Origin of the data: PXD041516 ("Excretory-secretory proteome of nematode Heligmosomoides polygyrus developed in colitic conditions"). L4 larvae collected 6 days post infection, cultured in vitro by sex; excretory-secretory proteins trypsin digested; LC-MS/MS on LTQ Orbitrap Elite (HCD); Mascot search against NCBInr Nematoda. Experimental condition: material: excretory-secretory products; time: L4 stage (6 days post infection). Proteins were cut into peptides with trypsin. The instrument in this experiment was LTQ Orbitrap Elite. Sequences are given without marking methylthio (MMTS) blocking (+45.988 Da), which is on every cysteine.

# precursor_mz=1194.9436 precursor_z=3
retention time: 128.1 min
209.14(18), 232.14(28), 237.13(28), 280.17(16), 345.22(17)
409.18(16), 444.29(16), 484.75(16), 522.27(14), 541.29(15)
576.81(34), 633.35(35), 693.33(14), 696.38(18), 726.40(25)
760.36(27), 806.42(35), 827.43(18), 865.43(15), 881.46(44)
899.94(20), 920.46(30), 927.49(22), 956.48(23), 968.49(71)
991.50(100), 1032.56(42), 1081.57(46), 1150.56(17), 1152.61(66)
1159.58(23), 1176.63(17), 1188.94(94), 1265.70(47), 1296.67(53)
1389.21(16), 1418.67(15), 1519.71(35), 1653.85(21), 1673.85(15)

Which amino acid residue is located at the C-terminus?
Arginine, symbol R.

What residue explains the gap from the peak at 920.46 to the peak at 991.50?
Here the gap is 71.04, a match for alanine (A) with its residue mass of 71.04.

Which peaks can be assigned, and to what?
232.14 y2
345.22 y3
444.29 y4
280.17 y5²⁺
696.38 y6
881.46 y8
968.49 y9
484.75 y9²⁺
1081.57 y10
541.29 y10²⁺
1152.61 y11
576.81 y11²⁺
1265.70 y12
633.35 y12²⁺
726.40 y14²⁺
1653.85 y16
827.43 y16²⁺
927.49 y18²⁺
1032.56 y20²⁺
1296.67 y26²⁺
1389.21 y28²⁺
1673.85 y34²⁺
237.13 b2
409.18 b4
522.27 b5
693.33 b7
806.42 b8
920.46 b9
991.50 b10
1159.58 b12
1418.67 b15
1519.71 b16
760.36 b16²⁺
865.43 b18²⁺
899.94 b19-H2O²⁺
956.48 b20-H2O²⁺
1150.56 b24-H2O²⁺
209.14 a2
1188.94 prec-H2O³⁺

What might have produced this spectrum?
HVGDLGNINAPASGDTPISISDSVIALSGQHDVIGR [confident, 99%]

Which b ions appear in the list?
b2, b4, b5, b7, b8, b9, b10, b12, b15, b16 and b18.

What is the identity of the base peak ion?
m/z 991.50 corresponds to b10, i.e. the first 10 residues (HVGDLGNINA), charge 1+.